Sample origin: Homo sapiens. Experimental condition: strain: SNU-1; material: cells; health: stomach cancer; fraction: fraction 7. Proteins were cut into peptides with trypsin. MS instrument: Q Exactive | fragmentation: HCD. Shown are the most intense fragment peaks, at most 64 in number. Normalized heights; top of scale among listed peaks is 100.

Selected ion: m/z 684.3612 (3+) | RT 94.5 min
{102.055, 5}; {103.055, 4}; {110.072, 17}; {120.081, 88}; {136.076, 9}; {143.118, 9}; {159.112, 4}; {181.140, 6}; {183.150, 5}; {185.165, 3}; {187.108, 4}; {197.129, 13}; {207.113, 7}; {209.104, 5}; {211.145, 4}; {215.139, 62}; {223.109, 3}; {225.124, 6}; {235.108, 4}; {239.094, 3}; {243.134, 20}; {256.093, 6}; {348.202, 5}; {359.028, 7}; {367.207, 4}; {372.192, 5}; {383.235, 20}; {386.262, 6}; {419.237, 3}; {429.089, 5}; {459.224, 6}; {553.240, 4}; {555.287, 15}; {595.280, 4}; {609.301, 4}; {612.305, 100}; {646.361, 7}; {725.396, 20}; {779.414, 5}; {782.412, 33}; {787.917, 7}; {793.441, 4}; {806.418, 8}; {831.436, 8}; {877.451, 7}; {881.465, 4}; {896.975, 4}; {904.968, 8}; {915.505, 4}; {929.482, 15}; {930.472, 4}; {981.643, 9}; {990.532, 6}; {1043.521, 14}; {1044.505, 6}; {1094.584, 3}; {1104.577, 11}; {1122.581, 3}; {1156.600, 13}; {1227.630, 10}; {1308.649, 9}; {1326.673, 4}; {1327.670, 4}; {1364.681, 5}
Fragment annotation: 102.06 = a1 | 110.07 = imm. H | 120.08 = imm. F | 181.14 = y1 | 183.15 = internal-PL-CO | 207.11 = internal-FS-CO | 209.10 = internal-HA | 211.15 = internal-PL | 215.14 = a2 | 225.12 = b2-H2O | 235.11 = internal-FS | 243.13 = b2 | 348.20 = internal-PLH | 372.19 = b3-H2O | 383.24 = y3 | 419.24 = internal-PLHA | 459.22 = b4-H2O | 555.29 = y5 | 595.28 = y6-NH3 | 612.31 = y6 | 725.40 = y7 | 779.41 = y15-NH3++ | 782.41 = y8 | 787.92 = y15++ | 806.42 = b7-H2O | 831.44 = y16++ | 877.45 = b8-H2O | 904.97 = y17++ | 929.48 = y9 | 990.53 = b9-H2O | 1043.52 = y10 | 1104.58 = b10-H2O | 1122.58 = b10 | 1156.60 = y11 | 1227.63 = y12 | 1308.65 = b12-H2O | 1326.67 = b12 | 1327.67 = b12 isotope | 1364.68 = y13
Call: ELFSPLHALNFGIGGDTTR[Label:13C(6)] (99%)
Modified residues: a heavy SILAC label on R19
Molecular formula: C86[13C]6H141N25O28
Error: +1.9 ppm
Explained intensity: 81%
Cleavages seen: 14 of 18
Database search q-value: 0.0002
Taxon: Homo sapiens
Observed mass: 2050.062 Da
Order not shown by the fragments: E1-L2, P5-L6, G15-D16